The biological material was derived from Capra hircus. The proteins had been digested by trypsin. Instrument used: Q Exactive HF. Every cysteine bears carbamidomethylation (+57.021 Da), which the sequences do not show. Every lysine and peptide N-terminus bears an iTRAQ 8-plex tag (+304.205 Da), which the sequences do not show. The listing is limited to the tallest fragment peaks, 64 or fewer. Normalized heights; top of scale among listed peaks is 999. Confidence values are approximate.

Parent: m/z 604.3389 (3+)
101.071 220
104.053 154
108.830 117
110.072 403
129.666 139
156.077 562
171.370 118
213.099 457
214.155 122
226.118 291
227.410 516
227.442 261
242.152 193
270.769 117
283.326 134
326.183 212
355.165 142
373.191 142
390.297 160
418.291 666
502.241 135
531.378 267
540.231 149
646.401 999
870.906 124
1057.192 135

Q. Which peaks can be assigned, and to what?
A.
- y1 +H, 156.077
- y2 +G, 213.099
- y3 +L, 326.183
- b1 +L, 418.291
- b2 +L, 531.378
- b3 +D, 646.401
- a1, 390.297
- int(LQ-CO), 214.155
- int(PQ), 226.118
- int(LQ), 242.152
- int(MLQ), 373.191
- imm Q, 101.071
- imm M, 104.053
- imm H, 110.072

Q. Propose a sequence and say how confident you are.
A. LLDPQEMLQLLGH, probability 99%

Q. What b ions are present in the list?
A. b1, b2 and b3.

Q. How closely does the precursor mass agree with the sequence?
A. The computed m/z is 604.3395; the error is therefore -0.9 ppm.

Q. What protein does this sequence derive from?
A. NADPH:adrenodoxin oxidoreductase, mitochondrial (FDXR, A0A452EV68), residues 480 to 492; the same sequence is also encoded elsewhere (other genes: 2).

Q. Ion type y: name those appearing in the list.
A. y1, y2 and y3.